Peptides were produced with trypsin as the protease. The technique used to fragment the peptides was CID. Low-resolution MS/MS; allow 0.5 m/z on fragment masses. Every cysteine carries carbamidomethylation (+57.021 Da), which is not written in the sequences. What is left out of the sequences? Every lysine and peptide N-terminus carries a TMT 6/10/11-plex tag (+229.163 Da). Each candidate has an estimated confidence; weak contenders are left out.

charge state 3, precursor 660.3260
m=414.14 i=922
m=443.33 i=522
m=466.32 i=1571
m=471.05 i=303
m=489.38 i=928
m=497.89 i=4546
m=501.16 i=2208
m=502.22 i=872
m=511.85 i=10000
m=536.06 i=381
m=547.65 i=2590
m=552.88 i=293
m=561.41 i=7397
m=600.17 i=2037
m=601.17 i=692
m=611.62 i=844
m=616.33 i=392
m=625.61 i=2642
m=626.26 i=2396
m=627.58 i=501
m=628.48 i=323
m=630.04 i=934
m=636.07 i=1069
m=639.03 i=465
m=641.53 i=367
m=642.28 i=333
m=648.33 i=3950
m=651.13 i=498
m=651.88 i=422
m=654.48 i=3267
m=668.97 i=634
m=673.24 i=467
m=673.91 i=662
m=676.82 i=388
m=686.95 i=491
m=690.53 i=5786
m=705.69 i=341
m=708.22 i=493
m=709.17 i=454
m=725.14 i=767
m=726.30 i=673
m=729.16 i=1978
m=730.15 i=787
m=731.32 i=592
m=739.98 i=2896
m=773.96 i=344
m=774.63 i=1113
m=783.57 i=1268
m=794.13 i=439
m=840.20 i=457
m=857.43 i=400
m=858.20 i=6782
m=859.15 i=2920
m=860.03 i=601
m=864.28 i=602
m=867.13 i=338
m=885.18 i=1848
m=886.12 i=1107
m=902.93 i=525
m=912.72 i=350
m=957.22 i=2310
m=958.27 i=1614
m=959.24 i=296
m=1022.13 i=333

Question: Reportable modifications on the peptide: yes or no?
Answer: Nope.

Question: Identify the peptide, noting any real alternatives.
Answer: YFANCHVEEVSPAAR
ID confidence: almost certain, 99%
Also possible: none found

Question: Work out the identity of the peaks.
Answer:
y4	414.14
y5	501.16
y6	600.17
y7	729.16
y8	858.20
y9	957.22
y10²⁺	547.65
y11²⁺	627.58
b4	725.14
b5	885.18
b6²⁺	511.85
b7²⁺	561.41
b8²⁺	625.61
b9²⁺	690.53
b10²⁺	739.98
b11²⁺	783.57
b11-NH3²⁺ or b11-H2O²⁺	774.63
precursor-H2O³⁺	654.48
y5 iso1	502.22
y6 iso1	601.17
y7 iso1	730.15
y8 iso1	859.15
b5 iso1	886.12
y9 iso1	958.27

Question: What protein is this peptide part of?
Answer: Dehydrogenase/reductase SDR family member 13 (Dhrs13, Q5SS80), residues 281 to 295.

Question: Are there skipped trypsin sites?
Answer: No missed sites.